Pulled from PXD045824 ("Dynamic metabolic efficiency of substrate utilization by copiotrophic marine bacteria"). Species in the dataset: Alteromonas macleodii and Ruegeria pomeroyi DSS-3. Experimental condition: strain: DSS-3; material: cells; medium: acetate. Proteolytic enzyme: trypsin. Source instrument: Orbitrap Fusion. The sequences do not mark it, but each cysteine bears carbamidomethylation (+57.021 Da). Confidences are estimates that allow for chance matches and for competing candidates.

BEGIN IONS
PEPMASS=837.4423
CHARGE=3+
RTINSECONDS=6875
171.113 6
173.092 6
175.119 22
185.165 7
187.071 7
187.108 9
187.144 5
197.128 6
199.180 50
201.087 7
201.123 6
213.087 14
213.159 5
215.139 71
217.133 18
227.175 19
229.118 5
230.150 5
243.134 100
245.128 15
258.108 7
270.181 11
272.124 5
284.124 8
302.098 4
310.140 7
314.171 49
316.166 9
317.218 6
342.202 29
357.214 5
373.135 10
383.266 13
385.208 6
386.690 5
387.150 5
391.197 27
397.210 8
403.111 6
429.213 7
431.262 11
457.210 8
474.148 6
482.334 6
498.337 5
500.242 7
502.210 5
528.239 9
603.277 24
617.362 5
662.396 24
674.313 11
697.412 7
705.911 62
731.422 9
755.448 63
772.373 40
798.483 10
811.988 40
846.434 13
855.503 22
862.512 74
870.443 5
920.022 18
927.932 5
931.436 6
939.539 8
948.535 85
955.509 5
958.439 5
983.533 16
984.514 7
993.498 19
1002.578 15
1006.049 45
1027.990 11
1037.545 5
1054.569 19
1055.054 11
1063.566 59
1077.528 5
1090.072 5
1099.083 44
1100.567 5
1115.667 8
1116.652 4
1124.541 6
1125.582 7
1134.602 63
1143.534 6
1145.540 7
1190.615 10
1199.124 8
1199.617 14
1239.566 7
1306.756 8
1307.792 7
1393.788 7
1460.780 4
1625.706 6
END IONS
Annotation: 175.119: y1 +R, 662.396: y12^2+, 705.911: y13^2+ +S, 755.448: y14^2+ +V, 811.988: y15^2+ +L, 862.512: y16^2+ +T, 920.022: y17^2+ +D, 948.535: y18^2+ +G, 1006.049: y19^2+ +D, 1063.566: y20^2+ +D, 1099.083: y21^2+ +A, 1134.602: y22^2+ +A, 1199.124: y23^2+ +E, 243.134: b2 +IE, 314.171: b3 +A, 385.208: b4 +A, 697.412: y6-NH3, 1306.756: y12-NH3, 1393.788: y13-NH3, 939.539: y18-H2O^2+, 1055.054: y20-NH3^2+, 1090.072: y21-H2O^2+, 1190.615: y23-NH3^2+, 215.139: a2, 357.214: a4, 171.113: int VA, 173.092: int AT, 185.165: int LV-CO, 187.071: int AD, 187.108: int VS, 201.087: int EA, 201.123: int TV, 213.159: int LV, 258.108: int AAD, 272.124: int EAA, 302.098: int ADD, 373.135: int AADD, 387.150: int EAAD, 403.111: int DDGD, 1199.617: y23^2+ M+1
Interpretation: IEAADDGDTLVSPLQATVAQAIRR
Match confidence: 99%
PTMs: none
Calculated mass: 2509.3136 Da
Matched intensity: 61%
From protein: ATPase AAA-type core domain-containing protein (SPO3323, Q5LN89)
Protein's organism: Ruegeria pomeroyi
Stretches of unproven order: P13-R23